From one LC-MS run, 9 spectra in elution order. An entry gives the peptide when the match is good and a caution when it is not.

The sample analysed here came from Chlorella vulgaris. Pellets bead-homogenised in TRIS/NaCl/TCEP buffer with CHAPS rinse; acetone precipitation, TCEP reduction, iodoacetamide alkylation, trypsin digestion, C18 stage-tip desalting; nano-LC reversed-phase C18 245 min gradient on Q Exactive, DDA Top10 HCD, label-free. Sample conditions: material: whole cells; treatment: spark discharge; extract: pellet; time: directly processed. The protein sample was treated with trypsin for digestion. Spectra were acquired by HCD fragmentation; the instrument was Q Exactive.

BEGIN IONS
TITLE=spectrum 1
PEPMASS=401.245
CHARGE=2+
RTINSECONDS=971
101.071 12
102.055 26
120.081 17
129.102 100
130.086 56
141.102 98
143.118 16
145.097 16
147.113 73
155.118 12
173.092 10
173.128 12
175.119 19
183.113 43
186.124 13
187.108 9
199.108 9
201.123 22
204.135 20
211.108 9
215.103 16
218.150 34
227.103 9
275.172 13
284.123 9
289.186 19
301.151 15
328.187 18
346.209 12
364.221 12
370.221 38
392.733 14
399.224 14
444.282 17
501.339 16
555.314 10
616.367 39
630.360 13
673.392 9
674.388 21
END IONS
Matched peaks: 147.113 y1 +K; 218.150 y2 +A; 289.186 y3 +A; 501.339 y5 +VL; 616.367 y6 +D; 186.124 b1 +[+57.0215]-K; 301.151 b2 +D; 129.102 y1-H2O; 130.086 y1-NH3; 201.123 y2-NH3; 284.123 b2-NH3; 392.733 prec-NH3++; 328.187 internal-DVL; 399.224 internal-DVLA
Candidates:
1) [+57.0215]-KDVLAAK (confidence 70%)

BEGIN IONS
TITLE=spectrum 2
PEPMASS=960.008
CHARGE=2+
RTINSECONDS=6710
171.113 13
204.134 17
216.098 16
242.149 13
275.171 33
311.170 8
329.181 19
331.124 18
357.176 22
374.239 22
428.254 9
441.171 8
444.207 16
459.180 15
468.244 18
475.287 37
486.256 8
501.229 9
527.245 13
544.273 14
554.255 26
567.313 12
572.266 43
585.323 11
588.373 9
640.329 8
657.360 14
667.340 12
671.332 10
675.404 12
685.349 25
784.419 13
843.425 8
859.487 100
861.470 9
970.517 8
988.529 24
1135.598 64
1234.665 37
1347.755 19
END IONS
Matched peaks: no assignments
Candidates: unknown

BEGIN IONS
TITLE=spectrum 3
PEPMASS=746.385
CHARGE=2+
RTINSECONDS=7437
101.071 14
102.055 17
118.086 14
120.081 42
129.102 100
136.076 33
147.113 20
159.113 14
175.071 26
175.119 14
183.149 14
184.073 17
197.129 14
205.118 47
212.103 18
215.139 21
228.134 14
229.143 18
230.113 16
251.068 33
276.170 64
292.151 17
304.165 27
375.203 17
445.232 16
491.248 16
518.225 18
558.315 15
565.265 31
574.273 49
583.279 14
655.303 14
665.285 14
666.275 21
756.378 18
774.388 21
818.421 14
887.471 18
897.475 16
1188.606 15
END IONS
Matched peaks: 147.113 y1 +K; 818.421 y8; 1188.606 y12; 304.165 b2 +[+57.0215]-VF; 375.203 b3 +A; 129.102 a1; 276.170 a2; 102.055 E immonium; 120.081 F immonium
Candidates:
1) [+57.0215]-VFAEAVSEAEAALK (confidence 35%)

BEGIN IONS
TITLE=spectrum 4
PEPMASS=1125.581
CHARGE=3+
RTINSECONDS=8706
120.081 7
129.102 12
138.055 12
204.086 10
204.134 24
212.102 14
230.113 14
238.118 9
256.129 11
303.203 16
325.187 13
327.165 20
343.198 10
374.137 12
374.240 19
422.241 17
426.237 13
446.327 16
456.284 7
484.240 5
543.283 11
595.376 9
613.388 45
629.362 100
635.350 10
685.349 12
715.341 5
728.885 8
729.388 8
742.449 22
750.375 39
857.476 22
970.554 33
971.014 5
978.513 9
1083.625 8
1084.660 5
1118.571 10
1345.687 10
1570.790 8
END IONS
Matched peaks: 204.134 y2 +GK; 303.203 y3 +V; 374.240 y4 +A; 629.362 y7 +PSA; 742.449 y8 +I; 857.476 y9 +D; 970.554 y10 +L; 1083.625 y11 +I; 728.885 y14++ +PM[+15.9949]E; 1570.790 y16 +GG; 230.113 b3 +AAS; 343.198 b4 +L; 456.284 b5 +L; 685.349 b7 +ND; 978.513 b10 +PPV; 129.102 y1-H2O; 212.102 b3-H2O; 325.187 b4-H2O; 238.118 internal-PTG-H2O; 256.129 internal-PTG; 327.165 internal-PSAA; 374.137 internal-PM[+15.9949]E; 422.241 internal-PPVQ; 426.237 internal-PTGLG; 729.388 y14++ iso1
Candidates:
1) AASLLNDPPVQGGVDPTGLGGPM[+15.9949]EILDIPSAAVGK at M+2 (confidence 70%)
2) AASLLNDPPVQ[+0.9840]GGVDPTGLGGPM[+15.9949]EILDIPSAAVGK at M+1 (confidence 15%)
The 1 Da shift has two readings: isotope or deamidation.
Protein match: WW domain-containing protein (D9Q98_000225, A0A9D4TXT4)

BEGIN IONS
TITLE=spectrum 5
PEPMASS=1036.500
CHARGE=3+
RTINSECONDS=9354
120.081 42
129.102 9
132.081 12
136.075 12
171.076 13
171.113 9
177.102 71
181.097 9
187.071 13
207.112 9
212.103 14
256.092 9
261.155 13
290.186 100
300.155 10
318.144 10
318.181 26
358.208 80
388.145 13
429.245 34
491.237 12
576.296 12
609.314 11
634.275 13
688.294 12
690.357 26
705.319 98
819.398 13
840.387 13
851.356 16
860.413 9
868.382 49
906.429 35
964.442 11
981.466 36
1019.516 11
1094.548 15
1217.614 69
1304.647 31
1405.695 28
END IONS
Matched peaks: 261.155 y2 +NK; 358.208 y3 +P; 429.245 y4 +A; 690.357 y7 +GGF; 819.398 y8 +E; 906.429 y9 +S; 1019.516 y10 +L; 1217.614 y12 +PT; 609.314 y12++; 1304.647 y13 +S; 1405.695 y14 +T; 318.181 b2 +[+57.0215]-FL; 705.319 b6; 868.382 b7 +Y; 981.466 b8 +L; 1094.548 b9 +L; 129.102 y1-H2O; 688.294 b6-NH3; 851.356 b7-NH3; 964.442 b8-NH3; 177.102 a1; 290.186 a2; 840.387 a7; 171.113 internal-LG; 187.071 internal-GE; 212.103 internal-PN; 300.155 internal-LGE; 388.145 internal-SDNA; 120.081 F immonium; 136.075 Y immonium
Candidates:
1) [+57.0215]-FLSDNAYLLGESTSFTSPTLSEGGFAPNK (confidence 55%)

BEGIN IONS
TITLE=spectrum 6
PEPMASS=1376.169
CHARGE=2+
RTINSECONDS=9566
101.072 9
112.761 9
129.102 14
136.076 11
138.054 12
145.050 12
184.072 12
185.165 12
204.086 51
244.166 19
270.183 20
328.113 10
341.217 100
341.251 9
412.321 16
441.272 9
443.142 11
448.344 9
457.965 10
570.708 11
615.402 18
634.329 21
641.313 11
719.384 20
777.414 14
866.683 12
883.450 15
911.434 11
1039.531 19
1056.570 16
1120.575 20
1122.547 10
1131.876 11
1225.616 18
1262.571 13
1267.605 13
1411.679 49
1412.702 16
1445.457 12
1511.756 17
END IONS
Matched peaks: 244.166 y2 +PK; 341.217 y3 +P; 641.313 y6 +DGQ; 883.450 y8 +IE; 1039.531 y10 +GV; 1225.616 y11 +W; 1411.679 y12 +W; 270.183 b3 +IVG; 129.102 y1-H2O; 185.165 a2; 328.113 internal-DPD; 443.142 internal-DPDD; 101.072 Q immonium
Candidates:
1) IVGVNDPDDDSLVWWGVIEDGQPPK at M+1 (confidence 85%)
Protein match: Cytochrome c oxidase subunit Vb (D9Q98_003078, A0A9D4TUL6)

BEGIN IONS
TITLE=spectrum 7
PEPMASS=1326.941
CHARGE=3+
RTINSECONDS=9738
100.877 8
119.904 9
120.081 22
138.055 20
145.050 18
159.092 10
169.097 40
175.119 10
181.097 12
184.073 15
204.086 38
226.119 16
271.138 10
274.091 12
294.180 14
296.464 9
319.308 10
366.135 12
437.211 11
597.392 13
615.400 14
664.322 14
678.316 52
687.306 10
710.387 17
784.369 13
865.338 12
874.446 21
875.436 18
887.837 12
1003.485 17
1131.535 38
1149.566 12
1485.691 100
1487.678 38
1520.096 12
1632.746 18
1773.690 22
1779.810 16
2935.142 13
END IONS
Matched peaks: 175.119 y1 +R; 678.316 y6; 874.446 y8 +PV; 1003.485 y9 +E; 1131.535 y11 +GA; 1485.691 y15; 1632.746 y16 +F; 1779.810 y17 +F; 1773.690 b16; 1487.678 b28++; 169.097 internal-PA; 226.119 internal-PAG; 294.180 internal-PVP; 120.081 F immonium
Candidates:
1) M[+15.9949]DGTDNEHPDIEAQGFPTLIFFPAGEGAEPVPYEGGR at M+2 (confidence 70%)
2) MDGTDNEH[+15.9949]PDIEAQGFPTLIFFPAGEGAEPVPYEGGR at M+2 (confidence 15%)
Too few site-determining ions to place the modification firmly.
Protein match: Protein disulfide-isomerase (D9Q98_003710, A0A9D4YZ20)

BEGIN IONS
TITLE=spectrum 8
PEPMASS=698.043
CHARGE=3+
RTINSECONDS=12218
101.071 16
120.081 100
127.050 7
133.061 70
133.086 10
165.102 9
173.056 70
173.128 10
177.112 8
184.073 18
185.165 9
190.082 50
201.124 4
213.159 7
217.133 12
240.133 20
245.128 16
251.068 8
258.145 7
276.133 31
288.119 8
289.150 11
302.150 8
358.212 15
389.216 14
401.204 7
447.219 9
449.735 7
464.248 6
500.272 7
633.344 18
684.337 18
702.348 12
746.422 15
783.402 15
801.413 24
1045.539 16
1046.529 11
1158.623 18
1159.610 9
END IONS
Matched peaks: 133.061 y1 +N; 190.082 y2 +G; 289.150 y3 +V; 447.219 y5 +GT; 302.150 b2 +VW[+15.9949]; 702.348 b6; 801.413 b7 +V; 1045.539 b9 +PF; 1158.623 b10 +L; 173.056 y2-NH3; 684.337 b6-H2O; 783.402 b7-H2O; 173.128 internal-TV-CO; 185.165 internal-LV-CO; 201.124 internal-TV; 213.159 internal-LV; 217.133 internal-PF-CO; 240.133 internal-VGT-H2O; 245.128 internal-PF; 258.145 internal-VGT; 276.133 internal-FQ; 288.119 internal-TAD; 358.212 internal-PFL; 389.216 internal-LFQ; 401.204 internal-TADL; 633.344 internal-PFLFQ; 746.422 internal-PFLFQL; 101.071 Q immonium; 120.081 F immonium
Candidates:
1) VW[+15.9949]TADLVPFLFQLVGTVGN (confidence 75%)

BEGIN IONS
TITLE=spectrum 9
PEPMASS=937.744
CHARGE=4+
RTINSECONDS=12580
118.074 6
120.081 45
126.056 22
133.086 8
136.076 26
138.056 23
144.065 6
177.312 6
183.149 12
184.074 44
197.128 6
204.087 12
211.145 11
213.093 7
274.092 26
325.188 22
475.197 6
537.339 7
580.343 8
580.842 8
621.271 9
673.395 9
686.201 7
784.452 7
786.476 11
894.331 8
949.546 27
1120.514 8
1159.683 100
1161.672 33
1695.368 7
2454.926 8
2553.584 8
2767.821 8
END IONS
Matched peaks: 673.395 y6; 786.476 y7 +L; 949.546 y8 +Y; 1159.683 y10 +PL; 580.343 y10++; 894.331 b9; 1120.514 b11 +LI; 183.149 internal-LP-CO; 197.128 internal-PV; 211.145 internal-LP; 325.188 internal-PVQ; 537.339 internal-PVQIV; 120.081 F immonium; 136.076 Y immonium; 580.842 y10++ iso1
Candidates:
1) TATDDFDAGLIFEQDPVQIVDALLPLYLNASLLR at M+1 (confidence 60%)